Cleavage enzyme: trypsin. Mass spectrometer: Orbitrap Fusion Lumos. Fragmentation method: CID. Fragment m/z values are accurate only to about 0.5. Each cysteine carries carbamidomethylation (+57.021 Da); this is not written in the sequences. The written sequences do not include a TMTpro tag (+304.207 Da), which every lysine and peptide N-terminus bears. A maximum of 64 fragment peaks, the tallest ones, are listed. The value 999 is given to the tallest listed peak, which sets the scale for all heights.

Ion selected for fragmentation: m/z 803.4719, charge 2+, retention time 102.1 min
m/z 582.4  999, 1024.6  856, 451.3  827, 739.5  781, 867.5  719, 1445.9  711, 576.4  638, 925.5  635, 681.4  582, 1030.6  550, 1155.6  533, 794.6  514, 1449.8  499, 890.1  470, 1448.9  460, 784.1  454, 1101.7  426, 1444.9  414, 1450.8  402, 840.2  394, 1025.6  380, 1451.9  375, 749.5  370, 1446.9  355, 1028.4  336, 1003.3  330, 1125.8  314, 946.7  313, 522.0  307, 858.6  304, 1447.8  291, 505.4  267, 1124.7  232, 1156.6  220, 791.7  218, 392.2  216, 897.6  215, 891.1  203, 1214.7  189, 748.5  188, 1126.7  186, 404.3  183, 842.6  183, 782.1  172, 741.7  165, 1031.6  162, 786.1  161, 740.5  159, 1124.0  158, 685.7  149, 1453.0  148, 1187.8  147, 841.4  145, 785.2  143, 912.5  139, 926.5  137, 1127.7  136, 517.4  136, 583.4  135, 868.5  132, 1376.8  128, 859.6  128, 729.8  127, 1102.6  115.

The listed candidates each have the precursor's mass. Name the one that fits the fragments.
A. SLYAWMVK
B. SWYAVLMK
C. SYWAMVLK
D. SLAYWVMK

Answer: D
Matched ions (b and y): 10 for A, 9 for B, 6 for C and 14 for D.

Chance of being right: 99%
Peak labels: b1 = 392.2; y1 = 451.3; b2 = 505.4; b3 = 576.4; y2 = 582.4; y2 M+1 = 583.4; y3 = 681.4; b4 = 739.5; b4 M+1 = 740.5; precursor-18^2 = 794.6; y4 = 867.5; y4 M+1 = 868.5; b5 = 925.5; b5 M+1 = 926.5; b6 = 1024.6; b6 M+1 = 1025.6; y5 = 1030.6; y5 M+1 = 1031.6; y6 = 1101.7; y6 M+1 = 1102.6; b7 = 1155.6; b7 M+1 = 1156.6; y7 = 1214.7